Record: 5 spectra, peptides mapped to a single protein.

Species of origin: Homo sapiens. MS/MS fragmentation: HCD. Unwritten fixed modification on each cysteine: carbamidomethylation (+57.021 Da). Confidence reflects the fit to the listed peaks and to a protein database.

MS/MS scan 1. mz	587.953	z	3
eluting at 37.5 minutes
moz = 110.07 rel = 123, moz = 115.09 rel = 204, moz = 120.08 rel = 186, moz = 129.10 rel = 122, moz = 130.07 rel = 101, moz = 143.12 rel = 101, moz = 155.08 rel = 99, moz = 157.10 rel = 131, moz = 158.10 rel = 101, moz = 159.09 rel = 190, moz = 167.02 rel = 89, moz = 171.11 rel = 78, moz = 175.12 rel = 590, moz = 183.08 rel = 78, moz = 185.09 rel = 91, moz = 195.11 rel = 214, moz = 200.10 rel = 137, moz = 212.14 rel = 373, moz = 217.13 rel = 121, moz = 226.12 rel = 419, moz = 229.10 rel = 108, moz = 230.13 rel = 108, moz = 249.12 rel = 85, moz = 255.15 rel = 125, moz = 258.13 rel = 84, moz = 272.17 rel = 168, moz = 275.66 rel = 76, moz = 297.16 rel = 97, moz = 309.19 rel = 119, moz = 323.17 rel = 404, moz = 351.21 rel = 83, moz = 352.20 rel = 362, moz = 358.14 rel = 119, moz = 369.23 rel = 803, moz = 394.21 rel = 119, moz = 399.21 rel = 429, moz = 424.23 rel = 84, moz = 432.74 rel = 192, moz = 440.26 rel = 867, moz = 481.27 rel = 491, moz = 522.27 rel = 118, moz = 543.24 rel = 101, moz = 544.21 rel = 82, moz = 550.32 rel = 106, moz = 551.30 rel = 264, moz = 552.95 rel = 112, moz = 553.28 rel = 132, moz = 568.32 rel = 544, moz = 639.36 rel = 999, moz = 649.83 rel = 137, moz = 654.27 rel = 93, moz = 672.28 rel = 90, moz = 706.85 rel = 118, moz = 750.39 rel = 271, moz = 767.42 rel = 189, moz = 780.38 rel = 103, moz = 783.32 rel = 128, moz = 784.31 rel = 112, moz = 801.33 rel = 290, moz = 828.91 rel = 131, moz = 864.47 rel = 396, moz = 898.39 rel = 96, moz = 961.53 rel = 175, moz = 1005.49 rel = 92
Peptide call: WAGPMEEPPQAQAPPR
Confidence in the match: confident, 99%
Matched peaks:
- 175.12: y1
- 272.17: y2
- 369.23: y3
- 440.26: y4
- 568.32: y5
- 639.36: y6
- 767.42: y7
- 864.47: y8
- 432.74: y8++
- 961.53: y9
- 481.27: y9++
- 258.13: b2
- 543.24: b5
- 672.28: b6
- 801.33: b7
- 158.10: y1-NH3
- 255.15: y2-NH3
- 351.21: y3-H2O
- 352.20: y3-NH3
- 551.30: y5-NH3
- 750.39: y7-NH3
- 424.23: y8-NH3++
- 654.27: b6-H2O
- 783.32: b7-H2O
- 230.13: a2
- 155.08: internal GP
- 195.11: internal PP
- 200.10: internal QA
- 226.12: internal PQ
- 229.10: internal PM
- 297.16: internal PQA
- 323.17: internal PPQ
- 358.14: internal PME
- 394.21: internal PPQA
- 522.27: internal PPQAQ
- 159.09: imm. W

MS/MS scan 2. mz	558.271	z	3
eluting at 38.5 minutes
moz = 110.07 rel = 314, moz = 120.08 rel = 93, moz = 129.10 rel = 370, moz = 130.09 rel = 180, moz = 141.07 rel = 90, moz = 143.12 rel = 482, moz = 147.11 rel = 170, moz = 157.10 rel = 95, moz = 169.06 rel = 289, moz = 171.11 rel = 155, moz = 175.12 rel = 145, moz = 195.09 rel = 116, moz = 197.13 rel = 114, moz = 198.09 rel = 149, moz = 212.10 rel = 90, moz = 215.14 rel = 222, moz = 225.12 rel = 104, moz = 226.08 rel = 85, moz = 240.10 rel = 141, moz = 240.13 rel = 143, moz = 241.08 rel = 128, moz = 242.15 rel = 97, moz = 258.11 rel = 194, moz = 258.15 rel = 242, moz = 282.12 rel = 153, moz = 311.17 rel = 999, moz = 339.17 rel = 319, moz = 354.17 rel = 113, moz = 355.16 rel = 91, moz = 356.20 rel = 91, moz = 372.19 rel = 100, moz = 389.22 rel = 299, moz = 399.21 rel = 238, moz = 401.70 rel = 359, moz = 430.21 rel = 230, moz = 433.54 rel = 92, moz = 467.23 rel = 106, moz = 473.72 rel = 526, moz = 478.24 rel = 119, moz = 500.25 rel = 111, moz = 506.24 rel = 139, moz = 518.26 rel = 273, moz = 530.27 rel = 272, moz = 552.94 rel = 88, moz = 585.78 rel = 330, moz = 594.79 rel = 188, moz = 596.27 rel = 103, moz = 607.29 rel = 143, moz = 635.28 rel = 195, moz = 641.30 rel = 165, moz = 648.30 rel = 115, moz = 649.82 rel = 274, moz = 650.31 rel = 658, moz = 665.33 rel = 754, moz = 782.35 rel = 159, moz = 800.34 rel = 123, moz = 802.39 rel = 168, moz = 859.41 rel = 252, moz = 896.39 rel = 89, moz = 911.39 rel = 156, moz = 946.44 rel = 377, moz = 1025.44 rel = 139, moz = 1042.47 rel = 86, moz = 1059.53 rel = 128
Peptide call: EGGLQELSGHFENQK
Confidence in the match: confident, 99%
Matched peaks:
- 147.11: y1
- 389.22: y3
- 518.26: y4
- 665.33: y5
- 802.39: y6
- 401.70: y6++
- 859.41: y7
- 430.21: y7++
- 946.44: y8
- 473.72: y8++
- 1059.53: y9
- 530.27: y9++
- 594.79: y10++
- 129.10: y1-H2O
- 130.09: y1-NH3
- 258.15: y2-NH3
- 372.19: y3-NH3
- 500.25: y4-H2O
- 648.30: y5-NH3
- 585.78: y10-H2O++
- 649.82: y11-H2O++
- 650.31: y11-NH3++
- 169.06: b2-H2O
- 226.08: b3-H2O
- 339.17: b4-H2O
- 467.23: b5-H2O
- 596.27: b6-H2O
- 143.12: internal GL-CO
- 171.11: internal GL
- 240.10: internal QE-H2O
- 242.15: internal LQ
- 258.11: internal QE
- 282.12: internal SGH
- 356.20: internal GGLQ
- 110.07: imm. H
- 120.08: imm. F

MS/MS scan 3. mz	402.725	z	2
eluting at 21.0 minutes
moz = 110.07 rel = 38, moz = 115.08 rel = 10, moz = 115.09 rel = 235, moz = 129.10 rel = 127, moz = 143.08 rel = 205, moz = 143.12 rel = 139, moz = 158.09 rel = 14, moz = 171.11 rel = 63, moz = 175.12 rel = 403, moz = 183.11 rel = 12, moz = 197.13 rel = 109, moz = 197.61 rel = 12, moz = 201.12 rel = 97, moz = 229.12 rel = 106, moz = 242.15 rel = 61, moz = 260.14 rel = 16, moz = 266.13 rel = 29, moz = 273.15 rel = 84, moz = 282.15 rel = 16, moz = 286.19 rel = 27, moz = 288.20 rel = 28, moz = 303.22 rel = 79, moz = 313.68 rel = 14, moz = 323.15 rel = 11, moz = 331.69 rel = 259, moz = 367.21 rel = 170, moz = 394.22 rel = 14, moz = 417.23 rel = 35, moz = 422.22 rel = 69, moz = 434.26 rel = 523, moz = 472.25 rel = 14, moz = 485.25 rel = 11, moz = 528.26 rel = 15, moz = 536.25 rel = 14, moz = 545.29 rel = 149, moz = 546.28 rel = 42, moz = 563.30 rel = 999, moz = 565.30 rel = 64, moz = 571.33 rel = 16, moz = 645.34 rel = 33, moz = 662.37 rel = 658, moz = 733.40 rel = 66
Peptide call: AAVEMKR
Confidence in the match: confident, 99%
Matched peaks:
- 175.12: y1
- 303.22: y2
- 434.26: y3
- 563.30: y4
- 282.15: y4++
- 662.37: y5
- 331.69: y5++
- 733.40: y6
- 367.21: y6++
- 143.08: b2
- 242.15: b3
- 158.09: y1-NH3
- 286.19: y2-NH3
- 417.23: y3-NH3
- 545.29: y4-H2O
- 273.15: y4-H2O++
- 645.34: y5-NH3
- 115.09: a2
- 143.12: internal AV-CO
- 171.11: internal AV
- 201.12: internal VE-CO
- 229.12: internal VE
- 260.14: internal MK

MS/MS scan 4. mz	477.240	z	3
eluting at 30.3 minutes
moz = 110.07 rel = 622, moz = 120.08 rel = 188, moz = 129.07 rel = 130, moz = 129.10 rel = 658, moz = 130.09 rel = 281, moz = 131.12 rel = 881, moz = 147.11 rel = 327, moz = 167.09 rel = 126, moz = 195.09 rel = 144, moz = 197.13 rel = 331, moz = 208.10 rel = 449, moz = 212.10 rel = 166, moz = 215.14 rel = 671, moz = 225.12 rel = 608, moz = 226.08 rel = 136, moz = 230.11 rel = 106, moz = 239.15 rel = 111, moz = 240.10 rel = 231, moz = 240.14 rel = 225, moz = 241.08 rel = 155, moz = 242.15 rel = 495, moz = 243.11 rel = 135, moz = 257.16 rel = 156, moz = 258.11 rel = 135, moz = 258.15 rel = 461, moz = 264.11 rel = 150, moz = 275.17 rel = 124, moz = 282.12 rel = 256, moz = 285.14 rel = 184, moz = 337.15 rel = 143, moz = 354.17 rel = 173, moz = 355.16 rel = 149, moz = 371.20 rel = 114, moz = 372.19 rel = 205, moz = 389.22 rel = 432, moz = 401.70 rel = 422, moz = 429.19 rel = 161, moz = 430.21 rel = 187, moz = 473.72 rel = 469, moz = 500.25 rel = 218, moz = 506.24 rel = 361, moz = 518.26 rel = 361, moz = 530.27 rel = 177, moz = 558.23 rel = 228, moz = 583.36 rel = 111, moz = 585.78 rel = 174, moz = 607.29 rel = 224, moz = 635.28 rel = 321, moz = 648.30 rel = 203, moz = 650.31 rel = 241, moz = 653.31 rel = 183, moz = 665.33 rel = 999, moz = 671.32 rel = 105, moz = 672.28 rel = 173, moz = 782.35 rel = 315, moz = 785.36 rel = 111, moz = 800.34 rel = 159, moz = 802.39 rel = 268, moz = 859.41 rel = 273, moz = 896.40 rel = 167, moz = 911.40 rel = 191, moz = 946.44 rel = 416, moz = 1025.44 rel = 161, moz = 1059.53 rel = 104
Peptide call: LQELSGHFENQK
Confidence in the match: confident, 99%
Matched peaks:
- 147.11: y1
- 275.17: y2
- 389.22: y3
- 518.26: y4
- 665.33: y5
- 802.39: y6
- 401.70: y6++
- 859.41: y7
- 430.21: y7++
- 946.44: y8
- 473.72: y8++
- 1059.53: y9
- 530.27: y9++
- 242.15: b2
- 371.20: b3
- 129.10: y1-H2O
- 130.09: y1-NH3
- 257.16: y2-H2O
- 258.15: y2-NH3
- 372.19: y3-NH3
- 500.25: y4-H2O
- 648.30: y5-NH3
- 785.36: y6-NH3
- 585.78: y10-H2O++
- 650.31: y11-NH3++
- 225.12: b2-NH3
- 230.11: internal QE-CO
- 240.10: internal QE-H2O
- 243.11: internal NQ
- 258.11: internal QE
- 264.11: internal SGH-H2O
- 282.12: internal SGH
- 285.14: internal HF
- 429.19: internal SGHF
- 110.07: imm. H
- 120.08: imm. F

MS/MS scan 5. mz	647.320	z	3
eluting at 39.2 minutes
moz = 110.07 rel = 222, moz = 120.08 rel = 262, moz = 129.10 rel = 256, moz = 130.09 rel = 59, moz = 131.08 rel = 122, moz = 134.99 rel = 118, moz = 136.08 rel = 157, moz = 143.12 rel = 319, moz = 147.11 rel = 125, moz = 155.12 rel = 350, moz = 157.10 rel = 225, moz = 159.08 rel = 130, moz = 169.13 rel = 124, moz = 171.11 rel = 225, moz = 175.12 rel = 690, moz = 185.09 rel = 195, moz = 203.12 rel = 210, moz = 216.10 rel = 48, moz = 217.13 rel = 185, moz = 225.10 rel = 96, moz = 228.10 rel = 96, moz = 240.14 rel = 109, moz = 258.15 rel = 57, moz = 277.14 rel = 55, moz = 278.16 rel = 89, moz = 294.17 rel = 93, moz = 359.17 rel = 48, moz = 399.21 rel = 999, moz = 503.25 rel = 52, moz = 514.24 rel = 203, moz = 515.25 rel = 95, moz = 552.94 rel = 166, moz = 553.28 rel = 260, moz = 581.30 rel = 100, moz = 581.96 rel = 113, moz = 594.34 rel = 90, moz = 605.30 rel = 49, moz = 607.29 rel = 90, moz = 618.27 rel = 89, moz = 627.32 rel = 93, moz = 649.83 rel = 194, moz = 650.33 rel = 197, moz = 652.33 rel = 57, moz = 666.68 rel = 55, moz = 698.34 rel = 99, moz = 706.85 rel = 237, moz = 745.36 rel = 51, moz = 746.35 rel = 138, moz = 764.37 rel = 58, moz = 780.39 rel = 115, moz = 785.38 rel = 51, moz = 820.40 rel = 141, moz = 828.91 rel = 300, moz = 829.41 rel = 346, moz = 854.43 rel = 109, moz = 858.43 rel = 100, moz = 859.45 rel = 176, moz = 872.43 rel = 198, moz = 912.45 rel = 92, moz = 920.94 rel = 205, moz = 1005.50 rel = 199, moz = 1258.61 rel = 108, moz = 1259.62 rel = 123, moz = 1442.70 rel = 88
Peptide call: VPSPFNHRPGSHLDSHR
Confidence in the match: probable, 90%
Matched peaks:
- 175.12: y1
- 399.21: y3
- 514.24: y4
- 627.32: y5
- 764.37: y6
- 1005.50: y9
- 503.25: y9++
- 581.30: y10++
- 649.83: y11++
- 706.85: y12++
- 780.39: y13++
- 828.91: y14++
- 552.94: y14+++
- 872.43: y15++
- 581.96: y15+++
- 920.94: y16++
- 294.17: y2-H2O
- 698.34: y12-NH3++
- 820.40: y14-NH3++
- 912.45: y16-NH3++
- 169.13: a2
- 157.10: internal PS-CO
- 185.09: internal PS
- 225.10: internal SH
- 359.17: internal PFN
- 607.29: internal PGSHLD
- 652.33: internal PFNHR
- 110.07: imm. H
- 120.08: imm. F
- 553.28: y14+++ isotope
- 650.33: y11++ isotope
- 829.41: y14++ isotope

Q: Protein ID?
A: Drebrin (DBN1, Q16643).

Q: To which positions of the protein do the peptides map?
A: EGGLQELSGHFENQK (48-62), LQELSGHFENQK (51-62), AAVEMKR (168-174), VPSPFNHRPGSHLDSHR (310-326), WAGPMEEPPQAQAPPR (397-412).

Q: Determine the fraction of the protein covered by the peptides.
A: 8% coverage, from 55 of 649 residues.